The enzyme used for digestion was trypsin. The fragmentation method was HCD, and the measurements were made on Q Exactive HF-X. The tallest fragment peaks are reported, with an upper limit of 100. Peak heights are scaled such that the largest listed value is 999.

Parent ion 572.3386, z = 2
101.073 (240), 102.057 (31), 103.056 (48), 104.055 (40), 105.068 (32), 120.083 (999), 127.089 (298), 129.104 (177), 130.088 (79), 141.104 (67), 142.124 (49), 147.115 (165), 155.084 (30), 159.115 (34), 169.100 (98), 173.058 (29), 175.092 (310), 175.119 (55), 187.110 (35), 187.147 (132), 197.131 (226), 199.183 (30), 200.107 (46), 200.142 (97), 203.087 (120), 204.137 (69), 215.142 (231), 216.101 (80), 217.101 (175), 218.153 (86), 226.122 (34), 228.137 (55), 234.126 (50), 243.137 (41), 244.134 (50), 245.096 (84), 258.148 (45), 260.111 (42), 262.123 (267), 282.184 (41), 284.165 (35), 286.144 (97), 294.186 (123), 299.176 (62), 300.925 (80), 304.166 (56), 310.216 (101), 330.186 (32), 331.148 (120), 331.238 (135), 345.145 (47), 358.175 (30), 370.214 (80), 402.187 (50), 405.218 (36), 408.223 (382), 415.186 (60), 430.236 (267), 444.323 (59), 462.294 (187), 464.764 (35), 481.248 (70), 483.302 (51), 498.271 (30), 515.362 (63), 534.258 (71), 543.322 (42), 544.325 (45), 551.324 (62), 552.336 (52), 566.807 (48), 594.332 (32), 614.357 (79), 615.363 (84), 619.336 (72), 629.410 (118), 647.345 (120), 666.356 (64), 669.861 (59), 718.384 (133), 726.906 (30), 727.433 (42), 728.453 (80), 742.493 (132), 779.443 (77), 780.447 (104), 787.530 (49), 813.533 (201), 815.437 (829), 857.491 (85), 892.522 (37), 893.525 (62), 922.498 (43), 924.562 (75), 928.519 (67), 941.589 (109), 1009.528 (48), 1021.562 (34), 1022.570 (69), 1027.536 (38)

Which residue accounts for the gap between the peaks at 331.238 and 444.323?
The peaks are 113.085 apart, matching leucine or isoleucine (L/I) with residue mass 113.084.

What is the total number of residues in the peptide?
11 residues long.

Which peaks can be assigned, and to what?
a_2 = 175.092; immonium Q = 101.073; y_8 = 813.533; y_1-H2O = 129.104; y_1 = 147.115; y_3 = 331.238; y_7 = 742.493; b_3 = 331.148; b_2 = 203.087; y_6 = 629.410; y_9 = 941.589; y_2-H2O = 200.142; y_2 = 218.153; y_1-NH3 = 130.088; y_9-NH3 = 924.562; y_5 = 515.362; y_4 = 444.323; b_4 = 402.187; immonium M = 104.055

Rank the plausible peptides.
AMQAINAILAK, probability 0.99
Apparently also in the isolation window: DGLEIALPEGK, 2+, precursor 571.32. Ions: b_2 = 173.058; y_2 = 204.137; b_3 = 286.144; b_4 = 415.186; y_4 = 430.236; y_5 = 543.322; y_6 = 614.357